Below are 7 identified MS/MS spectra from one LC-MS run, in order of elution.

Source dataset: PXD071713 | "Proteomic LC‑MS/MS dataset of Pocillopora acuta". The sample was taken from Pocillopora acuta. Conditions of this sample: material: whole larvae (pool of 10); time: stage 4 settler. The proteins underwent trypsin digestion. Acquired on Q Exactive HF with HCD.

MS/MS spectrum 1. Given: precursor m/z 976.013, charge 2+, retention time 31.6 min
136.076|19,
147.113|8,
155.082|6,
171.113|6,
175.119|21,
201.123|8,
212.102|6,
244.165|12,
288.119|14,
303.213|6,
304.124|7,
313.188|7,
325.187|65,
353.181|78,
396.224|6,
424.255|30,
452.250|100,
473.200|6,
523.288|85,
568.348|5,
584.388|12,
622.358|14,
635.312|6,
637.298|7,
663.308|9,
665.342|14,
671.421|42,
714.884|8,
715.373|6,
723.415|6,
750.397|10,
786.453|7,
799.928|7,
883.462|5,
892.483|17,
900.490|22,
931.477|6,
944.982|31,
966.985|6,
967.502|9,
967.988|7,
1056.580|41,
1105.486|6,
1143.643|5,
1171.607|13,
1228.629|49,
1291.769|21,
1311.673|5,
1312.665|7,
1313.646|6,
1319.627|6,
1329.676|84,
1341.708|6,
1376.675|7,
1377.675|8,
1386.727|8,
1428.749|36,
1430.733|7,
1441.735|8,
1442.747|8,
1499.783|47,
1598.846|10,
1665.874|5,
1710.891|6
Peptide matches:
- [Gln->pyro-Glu]-QGAIVAVTGDGVNDSPALKR	99%
Peak labels: 452.250: b(5), 523.288: b(6), 1329.676: y(13), 353.181: b(4), 325.187: a(4), 1228.629: y(12), 1499.783: y(15), 671.421: y(6), 1056.580: y(10), 1428.749: y(14), 424.255: a(5), 900.490: y(8), 175.119: y(1), 622.358: b(7), 665.342: y(13)++, 1171.607: y(11), 584.388: y(5), 750.397: y(15)++, 1598.846: y(16), 967.502: parent-NH3++, 201.123: int. VT, 799.928: y(16)++, 786.453: y(7), 171.113: int. VA, 212.102: a(3), 303.213: y(2), 1311.673: y(13)-H2O, 883.462: y(8)-NH3

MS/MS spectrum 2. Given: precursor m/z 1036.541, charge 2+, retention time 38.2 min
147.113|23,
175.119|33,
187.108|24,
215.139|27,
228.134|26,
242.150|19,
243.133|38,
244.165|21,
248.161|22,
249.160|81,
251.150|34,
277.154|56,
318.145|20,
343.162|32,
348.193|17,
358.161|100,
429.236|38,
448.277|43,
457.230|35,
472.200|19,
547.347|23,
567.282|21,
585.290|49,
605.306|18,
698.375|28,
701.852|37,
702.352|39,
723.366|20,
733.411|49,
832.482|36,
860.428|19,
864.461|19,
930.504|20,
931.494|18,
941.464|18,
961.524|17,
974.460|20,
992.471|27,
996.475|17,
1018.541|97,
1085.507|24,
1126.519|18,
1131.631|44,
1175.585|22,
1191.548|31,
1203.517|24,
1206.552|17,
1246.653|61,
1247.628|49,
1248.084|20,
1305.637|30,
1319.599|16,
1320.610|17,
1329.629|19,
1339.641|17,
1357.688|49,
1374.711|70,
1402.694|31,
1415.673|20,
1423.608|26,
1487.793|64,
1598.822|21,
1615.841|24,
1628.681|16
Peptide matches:
- LEDVQIQDLGEVGEVSITK	99%
Peak labels: 358.161: b(3), 1018.541: y(10), 1374.711: y(13), 1487.793: y(14), 1246.653: y(12), 1357.688: y(13)-NH3, 733.411: y(7), 585.290: b(5), 1131.631: y(11), 448.277: y(4), 243.133: b(2), 429.236: a(4), 832.482: y(8), 457.230: b(4), 343.162: int. DVQ, 698.375: b(6), 215.139: a(2), 228.134: int. VQ, 1615.841: y(15), 187.108: int. VS, 547.347: y(5), 147.113: y(1), 248.161: y(2), 1598.822: y(15)-NH3, 567.282: b(5)-H2O, 242.150: int. QI, 472.200: int. EDVQ, 941.464: b(8), 961.524: y(9)
Another precursor seems to contribute: LYATYLEANNDIRDDYPFAHTFDAAAK/3 at m/z 1035.82, with 277.154: b(2), 348.193: b(3), 723.366: y(7), 860.428: y(8), 1175.585: y(11)

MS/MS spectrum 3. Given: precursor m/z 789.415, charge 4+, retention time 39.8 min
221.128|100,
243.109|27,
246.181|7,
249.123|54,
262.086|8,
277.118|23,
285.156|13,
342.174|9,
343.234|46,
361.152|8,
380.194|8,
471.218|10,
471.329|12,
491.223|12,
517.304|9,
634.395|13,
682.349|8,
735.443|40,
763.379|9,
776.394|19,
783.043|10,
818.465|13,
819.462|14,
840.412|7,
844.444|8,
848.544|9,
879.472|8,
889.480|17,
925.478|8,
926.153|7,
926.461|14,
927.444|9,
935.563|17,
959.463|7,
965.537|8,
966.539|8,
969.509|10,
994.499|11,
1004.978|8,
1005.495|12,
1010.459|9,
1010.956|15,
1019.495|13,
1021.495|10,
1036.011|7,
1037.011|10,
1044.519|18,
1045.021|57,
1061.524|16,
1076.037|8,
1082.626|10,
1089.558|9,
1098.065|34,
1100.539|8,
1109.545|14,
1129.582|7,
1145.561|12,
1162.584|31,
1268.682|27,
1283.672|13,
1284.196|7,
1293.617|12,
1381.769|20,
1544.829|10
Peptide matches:
- TFNQVEIKPEMVGHYLGEFSITYKPVK	99%
Peak labels: 221.128: a(2), 249.123: b(2), 343.234: y(3), 735.443: y(6), 1098.065: y(19)++, 1268.682: y(11), 243.109: int. NQ, 277.118: int. EF, 1381.769: y(12), 935.563: y(8), 634.395: y(5), 471.329: y(4), 491.223: b(4), 1544.829: y(13), 1037.011: b(18)++, 969.509: y(25)+++, 471.218: int. NQVE, 1082.626: y(9), 1089.558: y(19)-NH3++, 246.181: y(2)

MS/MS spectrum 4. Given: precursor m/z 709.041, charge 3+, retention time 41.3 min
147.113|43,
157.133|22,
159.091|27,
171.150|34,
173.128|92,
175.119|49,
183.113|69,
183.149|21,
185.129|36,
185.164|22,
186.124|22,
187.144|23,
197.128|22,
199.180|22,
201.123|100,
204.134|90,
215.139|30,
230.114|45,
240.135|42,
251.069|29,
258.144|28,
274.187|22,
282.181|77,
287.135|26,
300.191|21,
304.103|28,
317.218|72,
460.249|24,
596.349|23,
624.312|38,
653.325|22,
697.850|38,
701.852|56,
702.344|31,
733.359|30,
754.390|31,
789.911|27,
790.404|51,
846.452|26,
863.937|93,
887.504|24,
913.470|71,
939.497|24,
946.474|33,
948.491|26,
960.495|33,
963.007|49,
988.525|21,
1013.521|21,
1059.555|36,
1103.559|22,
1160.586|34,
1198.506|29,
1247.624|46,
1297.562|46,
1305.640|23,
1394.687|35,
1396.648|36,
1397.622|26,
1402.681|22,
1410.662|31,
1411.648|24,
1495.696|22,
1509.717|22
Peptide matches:
- TQGFLALFSGDTGEIKGEVR	90%
Peak labels: 175.119: y(1), 1247.624: y(12), 230.114: b(2), 624.312: y(12)++, 697.850: y(13)++, 1394.687: y(13), 1160.586: y(11), 754.390: y(14)++, 789.911: y(15)++, 948.491: y(18)++, 287.135: b(3), 846.452: y(16)++, 939.497: y(18)-H2O++, 887.504: y(8), 460.249: y(4), 274.187: y(2), 1103.559: y(10)

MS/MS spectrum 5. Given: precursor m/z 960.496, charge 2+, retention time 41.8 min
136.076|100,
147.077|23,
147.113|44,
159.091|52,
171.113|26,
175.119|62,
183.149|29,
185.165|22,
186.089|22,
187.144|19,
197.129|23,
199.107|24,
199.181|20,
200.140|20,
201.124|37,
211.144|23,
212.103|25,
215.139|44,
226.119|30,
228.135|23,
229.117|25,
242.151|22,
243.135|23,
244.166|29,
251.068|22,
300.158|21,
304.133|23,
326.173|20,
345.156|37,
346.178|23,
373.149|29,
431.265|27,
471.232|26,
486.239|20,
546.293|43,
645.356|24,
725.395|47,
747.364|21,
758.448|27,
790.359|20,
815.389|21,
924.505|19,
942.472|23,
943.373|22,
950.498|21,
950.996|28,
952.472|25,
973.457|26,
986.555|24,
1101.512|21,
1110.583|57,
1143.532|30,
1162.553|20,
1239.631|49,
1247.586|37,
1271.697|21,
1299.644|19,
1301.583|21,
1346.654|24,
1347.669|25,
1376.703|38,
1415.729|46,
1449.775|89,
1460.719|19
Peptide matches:
- LGWNPIEGESHLDALLR	90%
Peak labels: 1449.775: y(13), 175.119: y(1), 1110.583: y(10), 159.091: imm. W, 1239.631: y(11), 725.395: y(13)++, 471.232: b(4), 171.113: b(2), 300.158: int. IEG

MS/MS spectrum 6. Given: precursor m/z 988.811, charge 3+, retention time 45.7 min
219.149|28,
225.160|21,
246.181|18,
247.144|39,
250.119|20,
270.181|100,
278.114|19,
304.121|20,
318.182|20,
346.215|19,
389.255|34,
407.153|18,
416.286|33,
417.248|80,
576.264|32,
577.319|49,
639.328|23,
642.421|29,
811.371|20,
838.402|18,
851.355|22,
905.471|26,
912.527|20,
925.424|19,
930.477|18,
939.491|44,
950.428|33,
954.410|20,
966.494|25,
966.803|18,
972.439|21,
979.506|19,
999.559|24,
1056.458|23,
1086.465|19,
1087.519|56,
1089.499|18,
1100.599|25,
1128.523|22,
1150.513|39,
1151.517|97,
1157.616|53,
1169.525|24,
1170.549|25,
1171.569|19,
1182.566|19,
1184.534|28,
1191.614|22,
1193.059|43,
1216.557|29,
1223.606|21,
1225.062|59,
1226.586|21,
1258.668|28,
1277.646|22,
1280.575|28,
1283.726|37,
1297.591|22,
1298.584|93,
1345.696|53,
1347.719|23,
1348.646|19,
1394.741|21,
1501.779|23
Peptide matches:
- AVVFVPISGFHGDNMLEPSENM[Oxidation]PWFK	90%
Peak labels: 270.181: b(3), 1151.517: y(9), 417.248: b(4), 1225.062: y(21)++, 1087.519: y(9)-CH4SO, 577.319: y(4), 1193.059: y(21)-CH4SO++, 389.255: a(4), 576.264: y(9)++, 1216.557: y(21)-NH3++, 1280.575: y(10), 999.559: b(10)-H2O, 639.328: int. PISGFH, 811.371: y(13)-NH3++, 346.215: int. VVF, 838.402: y(6)

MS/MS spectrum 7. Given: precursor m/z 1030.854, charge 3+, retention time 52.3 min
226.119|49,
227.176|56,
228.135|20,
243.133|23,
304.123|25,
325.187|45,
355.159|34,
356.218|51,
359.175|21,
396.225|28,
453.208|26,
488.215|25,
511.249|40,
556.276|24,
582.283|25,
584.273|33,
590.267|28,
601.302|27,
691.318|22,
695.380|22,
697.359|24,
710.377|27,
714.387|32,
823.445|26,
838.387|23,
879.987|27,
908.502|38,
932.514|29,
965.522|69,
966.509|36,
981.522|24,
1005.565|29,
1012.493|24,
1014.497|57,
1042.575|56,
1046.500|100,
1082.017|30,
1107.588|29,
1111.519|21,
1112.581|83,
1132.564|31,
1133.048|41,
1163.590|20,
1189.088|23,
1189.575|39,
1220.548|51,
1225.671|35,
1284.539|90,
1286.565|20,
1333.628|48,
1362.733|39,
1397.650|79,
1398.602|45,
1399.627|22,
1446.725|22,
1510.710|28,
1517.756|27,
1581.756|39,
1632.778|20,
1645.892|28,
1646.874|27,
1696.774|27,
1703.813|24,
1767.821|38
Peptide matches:
- LLEMNLLTAPQVADAILGNQM[Oxidation]FTHYDR	99%
Peak labels: 1046.500: y(18)++, 1284.539: y(10), 1014.497: y(18)-CH4SO++, 227.176: b(2), 356.218: b(3), 1220.548: y(10)-CH4SO, 1333.628: y(11)-CH4SO, 325.187: int. PQV, 511.249: int. PQVAD, 1581.756: y(13), 1767.821: y(15), 584.273: b(5)-NH3, 714.387: b(6), 1082.017: y(19)++, 590.267: y(4), 1510.710: y(12), 396.225: int. APQV, 1517.756: y(13)-CH4SO, 601.302: b(5), 1696.774: y(14), 453.208: y(3), 488.215: int. LEMN, 697.359: b(6)-NH3, 1703.813: y(15)-CH4SO, 1189.088: y(21)++, 838.387: y(6), 691.318: y(5), 359.175: int. MNL, 1632.778: y(14)-CH4SO